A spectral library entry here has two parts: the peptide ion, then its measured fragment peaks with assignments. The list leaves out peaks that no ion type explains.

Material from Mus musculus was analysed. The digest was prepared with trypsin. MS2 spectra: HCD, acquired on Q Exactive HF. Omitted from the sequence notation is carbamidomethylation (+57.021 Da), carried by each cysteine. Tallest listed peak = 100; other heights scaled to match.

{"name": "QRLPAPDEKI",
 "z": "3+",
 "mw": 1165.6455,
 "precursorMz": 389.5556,
 "mz": [84.045, 84.081, 86.097, 101.071, 102.055, 132.102, 199.629, 213.087, 240.134, 248.155, 258.144, 260.196, 268.141, 274.668, 283.674, 285.167, 301.163, 342.130, 355.162, 370.256, 371.227, 373.173, 381.224, 398.251, 470.224, 504.265, 538.347, 549.314, 566.342, 583.311, 601.319, 672.357, 761.396],
 "intensity": [5, 12, 35, 6, 3, 5, 12, 12, 23, 12, 6, 12, 10, 5, 4, 16, 31, 19, 3, 12, 7, 4, 23, 100, 13, 11, 22, 7, 29, 4, 32, 3, 3],
 "annotation": ["E-H2O immonium", "K-NH3 immonium", "L/I immonium", "a(1)", "E immonium", "y(1)", "b(3)++", "int(PD)", "int(EK-H2O)", "b(4)++", "int(EK)", "y(2)", "b(2)-NH3", "b(5)-H2O++", "b(5)++", "b(2)", "y(5)++", "int(PDE)", "int(DEK-H2O)", "a(3)", "y(3)-H2O", "int(DEK)", "b(3)-NH3", "b(3)", "int(PDEK)", "y(4)", "a(5)", "b(5)-NH3", "b(5)", "y(5)-H2O", "y(5)", "y(6)", "b(7)-NH3"]}
ID confidence: 99%

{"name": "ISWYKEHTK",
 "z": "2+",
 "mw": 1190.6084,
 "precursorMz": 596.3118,
 "mz": [84.045, 84.081, 86.097, 110.072, 129.102, 130.087, 136.076, 147.113, 159.092, 173.128, 201.123, 230.149, 246.125, 248.160, 274.119, 367.207, 369.192, 385.219, 487.739, 496.254, 514.263, 530.768, 539.769, 587.310, 587.801, 624.345, 642.356, 787.405, 805.419, 944.467, 991.499, 1078.523],
 "intensity": [12, 46, 80, 82, 98, 28, 31, 50, 100, 40, 26, 9, 24, 37, 27, 10, 24, 23, 25, 59, 24, 29, 78, 25, 18, 14, 41, 19, 86, 10, 41, 20],
 "annotation": ["E-H2O immonium", "K-NH3 immonium", "L/I immonium", "H immonium", "y(1)-H2O", "y(1)-NH3", "Y immonium", "y(1)", "W immonium", "a(2)", "b(2)", "y(2)-H2O", "int(SW-CO)", "y(2)", "int(SW)", "y(3)-H2O", "b(3)-H2O", "y(3)", "y(7)-NH3++", "y(7)++", "y(4)", "y(8)-H2O++", "y(8)++", "precursor-H2O++", "precursor-NH3++", "y(5)-H2O", "y(5)", "y(6)-H2O", "y(6)", "b(7)", "y(7)", "y(8)"]}
ID confidence: 99%

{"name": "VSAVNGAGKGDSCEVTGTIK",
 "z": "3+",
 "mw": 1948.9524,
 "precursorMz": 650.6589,
 "mz": [147.112, 159.077, 159.113, 169.097, 172.071, 186.123, 187.108, 214.117, 240.134, 243.109, 258.144, 260.197, 329.218, 357.213, 418.267, 519.312, 618.382, 676.328, 711.845, 740.361, 747.417, 788.380, 788.873, 797.379, 846.911, 873.925, 882.432, 916.944, 925.953, 994.485, 1109.512, 1166.540, 1351.656],
 "intensity": [21, 10, 27, 65, 9, 21, 30, 11, 100, 12, 41, 16, 21, 9, 23, 40, 19, 25, 15, 45, 12, 9, 23, 69, 27, 11, 24, 11, 35, 17, 14, 79, 22],
 "annotation": ["y(1)", "int(SA)", "a(2)", "b(2)-H2O", "int(NG)", "int(GK)", "b(2)", "int(VN)", "b(3)-H2O", "int(NGA)", "b(3)", "y(2)", "a(4)", "b(4)", "y(4)", "y(5)", "y(6)", "y(13)++", "y(14)++", "y(15)++", "y(7)", "y(16)-H2O++", "y(16)-NH3++", "y(16)++", "y(17)++", "y(18)-NH3++", "y(18)++", "y(19)-H2O++", "y(19)++", "y(9)", "y(10)", "y(11)", "y(13)"]}
ID confidence: 99%